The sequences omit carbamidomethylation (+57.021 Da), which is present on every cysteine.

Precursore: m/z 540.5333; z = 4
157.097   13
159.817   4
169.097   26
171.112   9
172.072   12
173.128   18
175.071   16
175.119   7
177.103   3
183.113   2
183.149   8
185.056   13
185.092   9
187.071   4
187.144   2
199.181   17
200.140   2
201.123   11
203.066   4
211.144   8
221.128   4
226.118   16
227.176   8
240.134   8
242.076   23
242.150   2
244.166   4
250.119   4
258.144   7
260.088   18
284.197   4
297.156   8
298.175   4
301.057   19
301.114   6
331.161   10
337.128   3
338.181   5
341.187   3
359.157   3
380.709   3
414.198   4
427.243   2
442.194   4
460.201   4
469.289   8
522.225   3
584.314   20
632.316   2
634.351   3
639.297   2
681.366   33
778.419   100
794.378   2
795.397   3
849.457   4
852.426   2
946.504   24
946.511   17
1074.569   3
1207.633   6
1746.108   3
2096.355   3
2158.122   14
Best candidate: DSGVTVNGELIGAPAPPN[Deamidated]GHKK
Probability correct: 0.98
Mods: deamidation on N18; Precursor mass error: +1.0 ppm; Species: Homo sapiens; Observed mass: 2158.104 Da; Order not fixed by the main ion series: D1-S2, V6-I11, G12-A13, G19-K22
Fragment assignments: [(157.097, "internal-GV"), (169.097, "internal-AP"), (171.112, "internal-IG"), (172.072, "internal-NG"), (173.128, "internal-VT-CO"), (175.071, "a2+"), (183.113, "internal-VT-H2O"), (185.056, "b2-H2O+"), (187.071, "internal-GE"), (199.181, "internal-LI-CO"), (201.123, "internal-VT"), (203.066, "b2+"), (226.118, "internal-GAP"), (227.176, "internal-LI"), (240.134, "internal-APA"), (242.076, "b3-H2O+"), (242.150, "internal-IGA"), (258.144, "internal-GVT"), (260.088, "b3+"), (284.197, "internal-LIG"), (297.156, "internal-GAPA"), (301.114, "internal-NGE"), (331.161, "a4+"), (341.187, "y6++"), (359.157, "b4+"), (414.198, "internal-NGEL"), (442.194, "b5-H2O+"), (460.201, "b5+"), (469.289, "y4+"), (584.314, "y5+"), (632.316, "internal-PPN[Deamidated]GHK"), (681.366, "y6+"), (778.419, "y7+"), (849.457, "y8+"), (946.511, "y9+"), (1074.569, "y11+")]

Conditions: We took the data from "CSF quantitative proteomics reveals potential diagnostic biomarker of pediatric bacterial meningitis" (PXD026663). Species of origin: Homo sapiens. The proteins were cleaved with trypsin. Spectrometer: Q Exactive. Multiply charged fragments may be listed at their singly charged m/z, since the data were charge-deconvoluted.